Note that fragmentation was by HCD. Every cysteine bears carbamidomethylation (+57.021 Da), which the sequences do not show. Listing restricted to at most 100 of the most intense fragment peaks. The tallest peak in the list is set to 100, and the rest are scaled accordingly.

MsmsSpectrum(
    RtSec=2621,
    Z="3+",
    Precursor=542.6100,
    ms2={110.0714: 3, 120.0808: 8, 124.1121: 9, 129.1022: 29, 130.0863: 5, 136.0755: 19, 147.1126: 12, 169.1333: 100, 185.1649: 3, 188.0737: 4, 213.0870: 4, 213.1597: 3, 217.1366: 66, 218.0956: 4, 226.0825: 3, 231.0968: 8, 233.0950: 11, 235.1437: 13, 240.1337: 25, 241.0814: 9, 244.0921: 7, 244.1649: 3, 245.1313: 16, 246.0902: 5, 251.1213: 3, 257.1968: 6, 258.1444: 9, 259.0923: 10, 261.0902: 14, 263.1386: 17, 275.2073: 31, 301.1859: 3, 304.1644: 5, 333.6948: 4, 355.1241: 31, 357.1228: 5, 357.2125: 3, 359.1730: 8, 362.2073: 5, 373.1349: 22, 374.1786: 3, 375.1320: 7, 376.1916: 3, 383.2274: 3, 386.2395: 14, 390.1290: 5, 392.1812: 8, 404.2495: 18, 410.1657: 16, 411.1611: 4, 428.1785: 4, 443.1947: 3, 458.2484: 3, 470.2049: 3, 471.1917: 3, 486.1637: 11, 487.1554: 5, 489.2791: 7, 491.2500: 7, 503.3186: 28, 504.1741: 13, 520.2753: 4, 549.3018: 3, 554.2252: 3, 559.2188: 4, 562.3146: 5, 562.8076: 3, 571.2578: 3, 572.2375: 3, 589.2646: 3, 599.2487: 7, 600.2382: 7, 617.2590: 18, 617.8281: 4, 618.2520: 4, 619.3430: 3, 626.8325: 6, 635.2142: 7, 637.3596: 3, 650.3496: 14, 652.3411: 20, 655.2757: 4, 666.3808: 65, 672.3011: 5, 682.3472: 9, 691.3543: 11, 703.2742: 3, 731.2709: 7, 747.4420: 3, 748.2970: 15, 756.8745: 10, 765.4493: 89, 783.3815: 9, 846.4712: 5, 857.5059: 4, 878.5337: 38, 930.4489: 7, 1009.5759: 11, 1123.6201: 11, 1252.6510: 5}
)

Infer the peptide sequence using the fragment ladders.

The precursor ion (m/z 542.6100, charge 3+) has a neutral mass of 1624.808 Da.

In the y series, reading runs from the C-terminus and begins at water plus a proton (19.018):
y1 147.1126: +128.0948 = K
y2 275.2073: +128.0947 = K
y3 404.2495: +129.0422 = E
y4 503.3186: +99.0691 = V
y5 666.3808: +163.0622 = Y
y6 765.4493: +99.0685 = V
y7 878.5337: +113.0844 = L/I
y8 1009.5759: +131.0422 = M
y9 1123.6201: +114.0442 = N
y10 1252.6510: +129.0309 = E
Last y -> MH+ (whole peptide): 373.16 = a stretch that the mass alone does not identify

Beginning at a proton (1.007), read the b ions from the N-terminus:
b2 245.1313: +244.1240 = a gap that fits F + P, or L/I + M (order open)
b? 617.2590: +372.1277 = a stretch that the mass alone does not identify
b? 748.2970: +131.0380 = M

From b 245.1313, y 1252.6510 and the neutral mass: 129.04 = E

Together the steps give {244.1240}EENMLVYVEKK, with each open stretch written as its mass. L is written for L/I.

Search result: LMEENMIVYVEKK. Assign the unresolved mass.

244.1240: LM, 244.125 by calculation
Calculated mass 1624.820 Da; observed 1624.808 Da.

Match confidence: 90%
Peak labels: 147.1126: y1 +K; 275.2073: y2 +K; 404.2495: y3 +E; 503.3186: y4 +V; 666.3808: y5 +Y; 333.6948: y5++; 765.4493: y6 +V; 383.2274: y6++; 878.5337: y7 +I; 1009.5759: y8 +M; 1123.6201: y9 +N; 562.3146: y9++; 1252.6510: y10 +E; 626.8325: y10++; 691.3543: y11++ +E; 756.8745: y12++ +M; 245.1313: b2 +LM; 617.2590: b5 +EEN; 748.2970: b6 +M; 129.1022: y1-H2O; 130.0863: y1-NH3; 257.1968: y2-H2O; 386.2395: y3-H2O; 747.4420: y6-H2O; 617.8281: y10-H2O++; 682.3472: y11-H2O++; 599.2487: b5-H2O; 600.2382: b5-NH3; 731.2709: b6-NH3; 217.1366: a2; 589.2646: a5; 185.1649: internal-IV-CO; 213.1597: internal-IV; 218.0956: internal-NM-CO; 226.0825: internal-EN-H2O; 231.0968: internal-EE-CO; 233.0950: internal-ME-CO; 235.1437: internal-VY-CO; 240.1337: internal-EK-H2O; 241.0814: internal-EE-H2O; 244.0921: internal-EN; 246.0902: internal-NM; 258.1444: internal-EK; 259.0923: internal-EE; 261.0902: internal-ME; 263.1386: internal-VY; 355.1241: internal-EEN-H2O; 357.1228: internal-ENM-H2O; 357.2125: internal-VEK; 359.1730: internal-NMI; 362.2073: internal-VYV; 373.1349: internal-EEN; 375.1320: internal-ENM; 392.1812: internal-YVE; 491.2500: internal-VYVE; 504.1741: internal-MEEN; 520.2753: internal-YVEK; 136.0755: imm Y